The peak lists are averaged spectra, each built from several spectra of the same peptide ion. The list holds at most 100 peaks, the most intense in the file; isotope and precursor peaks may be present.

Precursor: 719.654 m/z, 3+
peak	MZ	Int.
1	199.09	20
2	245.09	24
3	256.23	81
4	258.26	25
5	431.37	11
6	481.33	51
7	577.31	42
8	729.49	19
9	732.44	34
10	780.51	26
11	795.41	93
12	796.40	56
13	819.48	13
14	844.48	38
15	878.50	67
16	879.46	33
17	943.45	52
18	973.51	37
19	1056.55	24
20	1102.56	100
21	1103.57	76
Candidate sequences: {"RVPGAM(ox)TDEELFAM(ox)DGEEK": "highly likely"}
PTMs: oxidation on M6 and oxidation on M14
Formula: C89H141N23O35S2
Monoisotopic mass: 2155.9402 Da
Bonds covered: 8 of 18
Annotated peaks: b2 at 256.23; y2-H2O at 258.26; b5 at 481.33; y5 at 577.31; b7 at 729.49; y7 at 795.41; y7 M+1 at 796.40; b8 at 844.48; b9 at 973.51; b10 at 1102.56; b10 M+1 at 1103.57

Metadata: The sample was taken from Zea mays. The experiment used HCD for fragmentation. Expect fragment mass errors of up to 0.5 m/z.